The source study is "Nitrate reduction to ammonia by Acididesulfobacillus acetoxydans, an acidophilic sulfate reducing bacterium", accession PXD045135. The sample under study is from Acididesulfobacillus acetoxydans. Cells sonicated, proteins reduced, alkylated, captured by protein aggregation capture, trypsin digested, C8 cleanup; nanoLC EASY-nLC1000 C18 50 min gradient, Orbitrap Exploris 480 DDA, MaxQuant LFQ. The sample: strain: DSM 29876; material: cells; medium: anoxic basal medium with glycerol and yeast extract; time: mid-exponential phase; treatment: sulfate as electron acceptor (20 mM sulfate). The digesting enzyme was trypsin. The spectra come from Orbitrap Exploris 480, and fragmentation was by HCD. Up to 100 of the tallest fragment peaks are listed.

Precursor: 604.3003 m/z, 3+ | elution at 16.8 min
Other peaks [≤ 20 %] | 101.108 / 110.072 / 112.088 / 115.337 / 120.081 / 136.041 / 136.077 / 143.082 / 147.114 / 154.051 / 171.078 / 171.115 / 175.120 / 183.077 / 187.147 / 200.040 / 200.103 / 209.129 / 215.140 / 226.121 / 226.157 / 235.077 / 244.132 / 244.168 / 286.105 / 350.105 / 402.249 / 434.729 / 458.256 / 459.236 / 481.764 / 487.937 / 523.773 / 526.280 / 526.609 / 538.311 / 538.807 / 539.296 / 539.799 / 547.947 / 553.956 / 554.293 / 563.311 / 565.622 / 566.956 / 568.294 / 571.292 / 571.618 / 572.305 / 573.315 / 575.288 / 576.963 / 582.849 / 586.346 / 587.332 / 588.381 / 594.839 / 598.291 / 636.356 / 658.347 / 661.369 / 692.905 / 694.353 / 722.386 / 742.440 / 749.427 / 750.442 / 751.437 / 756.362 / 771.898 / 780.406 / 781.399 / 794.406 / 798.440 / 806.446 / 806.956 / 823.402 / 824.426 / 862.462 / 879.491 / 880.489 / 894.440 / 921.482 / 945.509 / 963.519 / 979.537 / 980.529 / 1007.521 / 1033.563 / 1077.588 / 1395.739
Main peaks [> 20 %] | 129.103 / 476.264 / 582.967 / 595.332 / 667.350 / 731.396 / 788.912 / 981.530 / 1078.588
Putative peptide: SM(+15.99)DKEELFQERLNR
Est. probability: 99%
Formula: C75H123N23O27S; Precursor error: +6.1 ppm; Matched intensity: 39%; Protein match: Uroporphyrinogen decarboxylase (DEACI_1430, A0A8S0XW31); Residues: 2-15; Species: Acididesulfobacillus acetoxydans; Measured neutral mass: 1809.879 Da; Order not fixed by the main ion series: F8-R11, L12-N13
Explained peaks:
| m/z | ion |
|---|---|
| 582.967 | precursor-CH4SO+++ |
| 788.912 | y12++ |
| 667.350 | y10++ |
| 731.396 | y11++ |
| 575.288 | y13+++ |
| 598.291 | precursor-H2O+++ |
| 538.807 | y8++ iso1 |
| 538.311 | y8++ |
| 175.120 | y1+ |
| 526.280 | y12+++ |
| 487.937 | y11+++ |
| 171.078 | b2-CH4SO+ |
| 235.077 | b2+ |
| 780.406 | y12-NH3++ |
| 481.764 | y7++ |
| 658.347 | y10-H2O++ |
| 120.081 | imm(F) |
| 350.105 | b3+ |
| 286.105 | b3-CH4SO+ |
| 101.108 | imm(K) |
| 945.509 | y7-NH3+ |
| 722.386 | y11-H2O++ |
| 112.088 | imm(R-NH3) |
| 402.249 | y3+ |
Another precursor seems to contribute: AQLAEAEGVYR, 2+, precursor 603.81. Ions: b2+ 200.103, y6+ 694.353, y7+ 823.402, y8+ 894.440, y9+ 1007.521